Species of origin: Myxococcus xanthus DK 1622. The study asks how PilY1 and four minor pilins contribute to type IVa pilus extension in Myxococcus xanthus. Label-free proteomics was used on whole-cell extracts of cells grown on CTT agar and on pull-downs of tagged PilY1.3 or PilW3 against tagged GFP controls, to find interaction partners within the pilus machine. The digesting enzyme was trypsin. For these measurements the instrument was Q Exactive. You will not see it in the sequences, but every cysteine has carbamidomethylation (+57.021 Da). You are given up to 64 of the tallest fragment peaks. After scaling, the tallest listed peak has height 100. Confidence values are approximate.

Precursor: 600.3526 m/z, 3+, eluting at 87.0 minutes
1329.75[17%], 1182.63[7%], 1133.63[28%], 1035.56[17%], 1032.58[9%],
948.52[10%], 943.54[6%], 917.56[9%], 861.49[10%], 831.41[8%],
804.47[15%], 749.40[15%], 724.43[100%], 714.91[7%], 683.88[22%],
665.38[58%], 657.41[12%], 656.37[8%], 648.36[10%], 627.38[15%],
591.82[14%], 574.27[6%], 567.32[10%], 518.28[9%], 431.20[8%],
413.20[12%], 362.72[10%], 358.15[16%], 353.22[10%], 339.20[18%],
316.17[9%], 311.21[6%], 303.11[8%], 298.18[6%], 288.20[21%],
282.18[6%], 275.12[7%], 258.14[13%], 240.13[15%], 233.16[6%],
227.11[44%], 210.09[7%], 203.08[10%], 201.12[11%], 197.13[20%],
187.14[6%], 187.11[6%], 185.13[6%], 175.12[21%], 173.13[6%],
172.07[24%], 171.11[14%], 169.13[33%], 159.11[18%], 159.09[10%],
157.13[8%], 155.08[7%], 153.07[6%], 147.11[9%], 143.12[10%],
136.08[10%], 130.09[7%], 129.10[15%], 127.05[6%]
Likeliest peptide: LGLSVPVTDLFGRPTVK
Match confidence: 95%
Mods: none | Chemical formula: C83H139N21O23 | Intensity explained: 31% | Bond coverage: 9 of 16 | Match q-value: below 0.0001 | Organism: Myxococcus xanthus | Observed mass: 1798.036 Da | Order not shown by the fragments: L1-G2, L3-S4, P6-V7, G12-V16
Labelled peaks:
1329.75[17%] "y12", 1182.63[7%] "?", 1133.63[28%] "y10", 1035.56[17%] "?", 1032.58[9%] "y9",
948.52[10%] "?", 943.54[6%] "?", 917.56[9%] "y8", 861.49[10%] "?", 831.41[8%] "?",
804.47[15%] "y7", 749.40[15%] "?", 724.43[100%] "?", 714.91[7%] "y13(2+)", 683.88[22%] "?",
665.38[58%] "y12(2+)", 657.41[12%] "y6", 656.37[8%] "y12-H2O(2+)", 648.36[10%] "?", 627.38[15%] "?",
591.82[14%] "?", 574.27[6%] "?", 567.32[10%] "y10(2+)", 518.28[9%] "?", 431.20[8%] "?",
413.20[12%] "internal-PVTD", 362.72[10%] "?", 358.15[16%] "?", 353.22[10%] "b4-H2O", 339.20[18%] "?",
316.17[9%] "?", 311.21[6%] "?", 303.11[8%] "?", 298.18[6%] "internal-PVT", 288.20[21%] "?",
282.18[6%] "?", 275.12[7%] "?", 258.14[13%] "internal-GLS", 240.13[15%] "internal-GLS-H2O", 233.16[6%] "?",
227.11[44%] "?", 210.09[7%] "?", 203.08[10%] "?", 201.12[11%] "?", 197.13[20%] "?",
187.14[6%] "?", 187.11[6%] "?", 185.13[6%] "?", 175.12[21%] "?", 173.13[6%] "?",
172.07[24%] "?", 171.11[14%] "b2", 169.13[33%] "?", 159.11[18%] "?", 159.09[10%] "?",
157.13[8%] "?", 155.08[7%] "?", 153.07[6%] "?", 147.11[9%] "y1", 143.12[10%] "a2",
136.08[10%] "?", 130.09[7%] "y1-NH3", 129.10[15%] "y1-H2O", 127.05[6%] "?"
Probable second peptide in the scan: GGGMMALFSSHPPLELR, 3+, precursor 600.63. Ions: b3 (172.07), y1 (175.12), y2 (288.20), b4 (303.11), y5 (627.38), y6 (724.43), y7 (861.49), y8 (948.52), y9 (1035.56), y10 (1182.63)